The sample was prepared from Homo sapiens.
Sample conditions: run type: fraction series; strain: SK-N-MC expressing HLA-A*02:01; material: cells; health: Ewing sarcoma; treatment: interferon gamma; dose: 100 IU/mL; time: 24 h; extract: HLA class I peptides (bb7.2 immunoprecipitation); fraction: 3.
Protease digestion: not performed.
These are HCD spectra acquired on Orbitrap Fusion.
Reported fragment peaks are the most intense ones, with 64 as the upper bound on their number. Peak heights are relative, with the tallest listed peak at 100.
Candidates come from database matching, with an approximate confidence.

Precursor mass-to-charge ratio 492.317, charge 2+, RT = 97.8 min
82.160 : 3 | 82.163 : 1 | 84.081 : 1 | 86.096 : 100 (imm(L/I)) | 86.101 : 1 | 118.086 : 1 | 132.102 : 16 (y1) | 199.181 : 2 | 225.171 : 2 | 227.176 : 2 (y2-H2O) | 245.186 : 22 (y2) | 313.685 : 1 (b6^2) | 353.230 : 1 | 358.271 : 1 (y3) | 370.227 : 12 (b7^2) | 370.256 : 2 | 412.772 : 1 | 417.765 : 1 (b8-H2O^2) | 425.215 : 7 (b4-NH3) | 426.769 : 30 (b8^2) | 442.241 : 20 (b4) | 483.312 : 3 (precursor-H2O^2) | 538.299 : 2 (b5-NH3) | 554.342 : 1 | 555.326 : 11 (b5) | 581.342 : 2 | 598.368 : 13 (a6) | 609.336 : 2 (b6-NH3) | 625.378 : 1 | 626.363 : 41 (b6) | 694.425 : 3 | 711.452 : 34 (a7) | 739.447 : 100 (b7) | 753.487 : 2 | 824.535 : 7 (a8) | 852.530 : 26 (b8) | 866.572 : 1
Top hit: RLGDLALLL
Confidence: high, 95%
Mods: none | Monoisotopic mass: 982.6175 Da | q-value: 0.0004 | Protein's organism: Homo sapiens | Order taken from the database: R1-D4